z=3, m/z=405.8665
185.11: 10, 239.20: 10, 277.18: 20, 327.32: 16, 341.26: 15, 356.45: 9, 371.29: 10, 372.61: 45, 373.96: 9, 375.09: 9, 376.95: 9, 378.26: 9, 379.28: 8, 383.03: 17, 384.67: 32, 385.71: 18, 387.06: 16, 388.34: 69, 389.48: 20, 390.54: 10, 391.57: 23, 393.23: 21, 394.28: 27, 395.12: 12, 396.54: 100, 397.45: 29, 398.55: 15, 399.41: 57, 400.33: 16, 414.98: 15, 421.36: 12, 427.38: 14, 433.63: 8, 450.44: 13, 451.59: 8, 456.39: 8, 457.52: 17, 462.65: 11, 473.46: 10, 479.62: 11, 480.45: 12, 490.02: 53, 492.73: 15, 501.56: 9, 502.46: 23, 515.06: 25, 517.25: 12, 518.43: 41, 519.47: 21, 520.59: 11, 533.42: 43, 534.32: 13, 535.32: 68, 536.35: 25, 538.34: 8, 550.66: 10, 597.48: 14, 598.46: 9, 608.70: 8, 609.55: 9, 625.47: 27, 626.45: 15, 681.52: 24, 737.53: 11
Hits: {"KEYPYM(ox)NVR": 0.90}
Modifications: oxidation on M6
Molecular formula: C54H82N14O16S
Calculated monoisotopic mass: 1214.5754 Da
Precursor mass error: +1.9 ppm
Share of listed intensity explained: 23%
Bond coverage: 4 of 8
Measured neutral mass: 1214.578 Da
Order not fixed by the main ion series: K1-Y3, N7-R9
Peak annotations: 388.34 is y3, 389.48 is y3 iso1, 393.23 is a3, 414.98 is b6++, 421.36 is b3, 518.43 is b4, 535.32 is y4, 536.35 is y4 iso1, 681.52 is b5

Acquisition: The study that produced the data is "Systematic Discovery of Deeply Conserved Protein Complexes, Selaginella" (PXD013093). This sample is of Selaginella moellendorffii origin. Recorded for this sample: run type: fraction series; material: green tissue; extract: native protein extract, size exclusion chromatography; fraction: SEC fraction 06. Enzyme: trypsin. Run on Orbitrap Fusion Lumos. Fragments were measured at unit resolution, so match them within 0.5 m/z.